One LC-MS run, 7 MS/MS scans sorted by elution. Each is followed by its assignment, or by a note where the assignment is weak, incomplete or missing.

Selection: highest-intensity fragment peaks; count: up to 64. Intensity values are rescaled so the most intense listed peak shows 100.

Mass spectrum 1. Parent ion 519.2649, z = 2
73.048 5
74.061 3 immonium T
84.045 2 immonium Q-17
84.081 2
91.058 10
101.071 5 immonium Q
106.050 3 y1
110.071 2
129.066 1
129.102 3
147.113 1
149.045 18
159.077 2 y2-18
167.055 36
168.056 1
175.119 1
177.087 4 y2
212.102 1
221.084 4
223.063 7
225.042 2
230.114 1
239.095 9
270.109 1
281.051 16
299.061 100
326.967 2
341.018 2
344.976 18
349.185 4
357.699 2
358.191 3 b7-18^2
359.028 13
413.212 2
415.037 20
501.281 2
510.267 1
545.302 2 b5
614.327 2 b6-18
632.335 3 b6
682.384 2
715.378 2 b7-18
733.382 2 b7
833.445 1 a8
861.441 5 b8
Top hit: RTLSSSTQAS, probability 0.90
Mods: none | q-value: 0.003

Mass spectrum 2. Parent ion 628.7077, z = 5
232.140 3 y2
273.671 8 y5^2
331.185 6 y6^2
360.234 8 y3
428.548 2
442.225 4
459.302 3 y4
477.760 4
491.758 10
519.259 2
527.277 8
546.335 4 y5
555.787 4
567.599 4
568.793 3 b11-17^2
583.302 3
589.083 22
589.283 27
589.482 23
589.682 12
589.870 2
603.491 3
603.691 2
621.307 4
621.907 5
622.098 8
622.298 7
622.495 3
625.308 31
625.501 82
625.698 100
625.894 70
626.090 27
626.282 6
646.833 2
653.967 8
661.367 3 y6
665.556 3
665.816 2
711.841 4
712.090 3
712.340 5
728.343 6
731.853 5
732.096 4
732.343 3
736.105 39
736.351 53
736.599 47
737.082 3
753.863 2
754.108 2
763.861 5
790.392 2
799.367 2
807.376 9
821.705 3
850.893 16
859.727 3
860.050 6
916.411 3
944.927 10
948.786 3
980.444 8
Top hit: QAPGKGLEWVSYISSSSSYTNYADSVKGR isolated at M+2, probability 0.40 or QAPGKGLEWVSYISSSSSYTN[+0.9840]YADSVKGR isolated at M+1, probability 0.10
The 1 Da shift has two readings: isotope or deamidation.

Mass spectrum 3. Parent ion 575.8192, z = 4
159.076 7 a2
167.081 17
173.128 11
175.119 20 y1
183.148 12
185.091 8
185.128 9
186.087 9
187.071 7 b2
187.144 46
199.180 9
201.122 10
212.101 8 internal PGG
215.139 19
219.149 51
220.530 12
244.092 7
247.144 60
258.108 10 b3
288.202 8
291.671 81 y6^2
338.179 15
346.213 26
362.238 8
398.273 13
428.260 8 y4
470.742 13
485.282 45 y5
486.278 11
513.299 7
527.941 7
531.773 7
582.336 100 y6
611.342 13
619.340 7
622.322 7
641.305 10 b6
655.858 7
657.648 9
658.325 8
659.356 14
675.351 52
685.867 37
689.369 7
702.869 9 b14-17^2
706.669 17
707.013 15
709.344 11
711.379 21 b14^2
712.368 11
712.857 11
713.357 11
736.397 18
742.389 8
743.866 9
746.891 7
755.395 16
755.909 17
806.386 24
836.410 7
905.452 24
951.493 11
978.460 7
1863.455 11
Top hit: GEAFHVGKTPIVGQPSIPGGPVR, probability 0.90
Mods: none | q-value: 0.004

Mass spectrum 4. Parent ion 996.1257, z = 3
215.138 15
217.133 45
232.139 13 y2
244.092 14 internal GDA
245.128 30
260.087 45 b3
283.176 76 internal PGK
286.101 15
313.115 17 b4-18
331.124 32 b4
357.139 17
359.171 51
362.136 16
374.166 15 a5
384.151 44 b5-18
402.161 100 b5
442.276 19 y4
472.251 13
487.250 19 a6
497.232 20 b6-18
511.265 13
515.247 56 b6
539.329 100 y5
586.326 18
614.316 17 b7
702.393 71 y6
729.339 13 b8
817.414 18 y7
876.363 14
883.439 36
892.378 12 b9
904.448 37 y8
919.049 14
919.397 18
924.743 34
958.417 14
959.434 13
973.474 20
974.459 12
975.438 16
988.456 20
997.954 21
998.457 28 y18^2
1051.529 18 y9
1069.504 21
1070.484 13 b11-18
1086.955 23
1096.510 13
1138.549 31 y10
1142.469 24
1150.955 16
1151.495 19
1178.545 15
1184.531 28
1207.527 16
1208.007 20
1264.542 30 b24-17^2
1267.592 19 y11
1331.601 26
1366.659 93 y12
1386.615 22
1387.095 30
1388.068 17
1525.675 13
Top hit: SGDAAIVDM[+31.9898]VPGKPM[+15.9949]CVESFSDYPPLGR, probability 0.85
Mods: dioxidation on M9 and oxidation on M15 | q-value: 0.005

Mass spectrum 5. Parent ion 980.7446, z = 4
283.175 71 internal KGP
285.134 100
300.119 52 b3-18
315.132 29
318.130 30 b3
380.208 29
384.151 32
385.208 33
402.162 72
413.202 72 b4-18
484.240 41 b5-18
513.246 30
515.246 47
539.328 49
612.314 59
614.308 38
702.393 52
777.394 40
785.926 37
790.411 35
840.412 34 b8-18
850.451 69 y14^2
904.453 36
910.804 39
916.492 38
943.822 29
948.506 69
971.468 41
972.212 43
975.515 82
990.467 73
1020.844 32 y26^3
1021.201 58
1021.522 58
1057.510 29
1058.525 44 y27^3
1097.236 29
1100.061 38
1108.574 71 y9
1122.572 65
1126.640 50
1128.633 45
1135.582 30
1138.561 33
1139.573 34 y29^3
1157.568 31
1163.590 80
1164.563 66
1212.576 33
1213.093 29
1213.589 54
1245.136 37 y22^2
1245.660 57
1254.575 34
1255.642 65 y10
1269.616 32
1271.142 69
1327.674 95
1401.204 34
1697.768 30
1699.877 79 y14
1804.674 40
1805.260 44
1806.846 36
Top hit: ETSLAENIWQEQPHSKGPSVPFSIFDEFLLSEKK isolated at M+2, probability 0.55

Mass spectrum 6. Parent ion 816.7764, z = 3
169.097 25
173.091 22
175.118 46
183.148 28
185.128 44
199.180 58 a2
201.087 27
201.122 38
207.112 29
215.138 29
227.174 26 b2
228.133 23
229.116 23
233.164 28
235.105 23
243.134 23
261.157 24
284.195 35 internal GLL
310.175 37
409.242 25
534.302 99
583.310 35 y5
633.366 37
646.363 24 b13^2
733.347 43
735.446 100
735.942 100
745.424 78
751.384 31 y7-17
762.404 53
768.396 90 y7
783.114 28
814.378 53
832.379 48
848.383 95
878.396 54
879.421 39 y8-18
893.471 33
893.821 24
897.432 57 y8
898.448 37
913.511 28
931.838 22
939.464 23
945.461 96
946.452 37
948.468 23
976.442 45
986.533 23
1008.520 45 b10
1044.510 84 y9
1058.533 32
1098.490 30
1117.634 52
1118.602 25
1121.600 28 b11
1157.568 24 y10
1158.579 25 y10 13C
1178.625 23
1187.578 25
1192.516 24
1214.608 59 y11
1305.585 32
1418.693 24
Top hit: LIKEPAPDSGLLGLFQ[+0.9840]GQNSLLH, probability 0.90
Mods: deamidation on Q16 | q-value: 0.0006

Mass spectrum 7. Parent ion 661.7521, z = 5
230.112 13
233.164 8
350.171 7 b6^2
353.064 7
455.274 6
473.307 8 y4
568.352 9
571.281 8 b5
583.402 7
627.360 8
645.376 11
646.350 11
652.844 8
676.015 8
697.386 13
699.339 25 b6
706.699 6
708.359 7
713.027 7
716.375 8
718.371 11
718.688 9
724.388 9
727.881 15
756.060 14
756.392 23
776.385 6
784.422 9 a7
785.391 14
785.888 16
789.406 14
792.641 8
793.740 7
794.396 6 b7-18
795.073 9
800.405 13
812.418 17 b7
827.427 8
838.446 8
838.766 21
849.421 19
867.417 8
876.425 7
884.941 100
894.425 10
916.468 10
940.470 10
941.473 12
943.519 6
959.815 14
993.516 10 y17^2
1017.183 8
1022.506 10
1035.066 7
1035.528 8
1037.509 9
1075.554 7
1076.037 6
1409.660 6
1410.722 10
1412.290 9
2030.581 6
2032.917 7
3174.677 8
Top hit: GRDLEQILTQYTTFVKPAFEEFCLPTKK isolated at M+2, probability 0.60

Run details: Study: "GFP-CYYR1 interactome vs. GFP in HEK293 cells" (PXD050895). Source organism: Homo sapiens. The study asks which proteins interact with the previously uncharacterised protein CYYR1. HEK293 cells were transfected with GFP-CYYR1 or GFP alone, and lysates were purified on GFP-Trap resin and compared by label-free quantitative proteomics, with five biological replicates per condition. Conditions of this sample: strain: HEK293; material: cell lysate; extract: GFP-Trap affinity pull-down. The protease here was trypsin. Fragment spectra were generated by HCD and measured on Q Exactive HF-X.